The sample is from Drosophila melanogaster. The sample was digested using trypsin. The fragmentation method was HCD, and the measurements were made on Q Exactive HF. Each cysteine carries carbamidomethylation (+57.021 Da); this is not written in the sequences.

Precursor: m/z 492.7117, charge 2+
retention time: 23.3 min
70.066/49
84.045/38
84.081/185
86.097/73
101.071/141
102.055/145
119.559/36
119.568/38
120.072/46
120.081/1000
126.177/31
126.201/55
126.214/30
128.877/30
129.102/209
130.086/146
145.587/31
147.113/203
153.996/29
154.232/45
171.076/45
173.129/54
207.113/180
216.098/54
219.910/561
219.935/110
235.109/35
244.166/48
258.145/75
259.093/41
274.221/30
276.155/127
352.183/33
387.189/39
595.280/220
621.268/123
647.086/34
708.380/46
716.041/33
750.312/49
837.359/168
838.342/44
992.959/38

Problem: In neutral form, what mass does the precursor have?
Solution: 983.409 Da [(m/z − 1.00728) × 2].

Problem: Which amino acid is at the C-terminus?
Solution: Lysine [K].

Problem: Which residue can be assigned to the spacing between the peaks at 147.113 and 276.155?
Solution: The peaks are 129.042 apart, matching glutamate (E) with residue mass 129.043.

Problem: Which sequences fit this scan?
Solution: FSESEEEK (0.99)

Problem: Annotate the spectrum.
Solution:
m/z 147.113: y1
m/z 276.155: y2
m/z 621.268: y5
m/z 750.312: y6
m/z 837.359: y7
m/z 235.109: b2
m/z 129.102: y1-H2O
m/z 130.086: y1-NH3
m/z 258.145: y2-H2O
m/z 387.189: y3-H2O
m/z 207.113: a2
m/z 259.093: internal EE
m/z 84.045: imm. E-H2O
m/z 84.081: imm. K-NH3
m/z 102.055: imm. E
m/z 120.081: imm. F

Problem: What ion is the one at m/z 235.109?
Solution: Peak at m/z 235.109, assigned b2: the first 2 residues (FS), charge 1+.